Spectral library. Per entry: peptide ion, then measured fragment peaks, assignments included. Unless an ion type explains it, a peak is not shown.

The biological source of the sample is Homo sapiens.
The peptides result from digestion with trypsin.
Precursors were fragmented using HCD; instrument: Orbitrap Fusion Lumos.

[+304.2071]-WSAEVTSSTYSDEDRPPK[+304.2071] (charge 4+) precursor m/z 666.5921
136.0757 / 69 Y immonium
183.1126 / 53 int VT-H2O
201.1231 / 47 int VT
401.2673 / 162 y4++
451.3200 / 46 y1
458.7810 / 59 y5++
491.2941 / 107 b1
523.3023 / 96 y6++
560.3155 / 90 b2-H2O
578.3262 / 143 b2
580.8156 / 130 y7++
624.3316 / 380 y8++
631.3523 / 57 b3-H2O
645.4262 / 127 y3
649.3633 / 348 b3
705.8633 / 331 y9++
750.4111 / 72 a4
756.3867 / 228 y10++
778.4058 / 1000 b4
799.9030 / 203 y11++
800.4044 / 222 y11++ 13C
843.4189 / 197 y12++
843.9205 / 271 y12++ 13C
877.4742 / 279 b5
893.9427 / 161 y13++
894.4442 / 209 y13++ 13C
978.5217 / 62 b6
Certainty: 99%

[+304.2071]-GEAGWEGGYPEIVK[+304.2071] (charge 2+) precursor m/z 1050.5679
227.1024 / 123 int PE
305.2144 / 210 whole tag
340.1866 / 90 int PEI
362.2365 / 103 b1
451.3204 / 932 y1
491.2790 / 339 b2
550.3891 / 509 y2
562.3160 / 245 b3
619.3382 / 279 b4
663.4730 / 271 y3
777.4216 / 188 a5
805.4170 / 266 b5
889.5687 / 1000 y5
934.4595 / 447 b6
991.4816 / 108 b7
1042.0634 / 182 precursor-NH3++
1048.5024 / 340 b8
1052.6315 / 118 y6
1109.6547 / 99 y7
1166.6750 / 217 y8
1167.6769 / 291 y8 13C
1183.5712 / 296 a9
1184.5731 / 308 a9 13C
1211.5656 / 658 b9
1212.5681 / 732 b9 13C
1437.6602 / 171 b11
1438.6641 / 275 b11 13C
Certainty: 99%

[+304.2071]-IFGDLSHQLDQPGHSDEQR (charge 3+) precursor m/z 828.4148
110.0713 / 350 H immonium
303.1773 / 228 y2
418.2987 / 184 b1
432.2201 / 248 y3
528.7941 / 142 b7-H2O++
537.7991 / 181 b7++
601.8283 / 553 b8++
634.2791 / 167 y5
658.3705 / 127 b9++
715.8839 / 398 b10++
737.4156 / 403 b4
779.9135 / 132 b11++
822.7380 / 144 precursor-NH3+++
850.4996 / 212 b5
919.5212 / 205 b6-H2O
925.4117 / 1000 y8
937.5313 / 566 b6
1036.4442 / 311 y9-NH3
1053.4700 / 353 y9
1168.4967 / 392 y10
1281.5811 / 416 y11
1409.6395 / 175 y12
Certainty: 99%

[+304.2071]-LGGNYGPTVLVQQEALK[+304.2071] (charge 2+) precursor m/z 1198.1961
305.2140 / 268 whole tag
390.3035 / 186 a1
418.2986 / 597 b1
451.3198 / 1000 y1
475.3200 / 139 b2
564.4041 / 397 y2
635.4416 / 414 y3
646.3844 / 319 b4
764.4836 / 216 y4
781.4529 / 148 a5
809.4476 / 383 b5
866.4697 / 347 b6
867.4722 / 351 b6 13C
892.5425 / 176 y5
1020.6005 / 250 y6
1119.6688 / 139 y7
1163.6378 / 185 b9
1276.7230 / 215 b10
Certainty: 99%

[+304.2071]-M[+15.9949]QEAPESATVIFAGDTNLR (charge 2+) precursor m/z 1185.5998
175.1187 / 161 y1
305.2141 / 139 whole tag
452.2500 / 161 b1
503.2935 / 606 y4
516.3107 / 108 b2-CH4SO
645.3534 / 360 b3-CH4SO
675.3421 / 147 y6
709.3516 / 253 b3
716.3905 / 478 b4-CH4SO
746.3796 / 106 y7
780.3887 / 303 b4
893.4483 / 207 y8
1006.5322 / 165 y9
1153.6011 / 531 precursor-CH4SO++
1364.7158 / 190 y13
1365.7174 / 199 y13 13C
1590.8129 / 561 y15
1591.8152 / 1000 y15 13C
1661.8480 / 236 y16
1662.8529 / 459 y16 13C
Certainty: 99%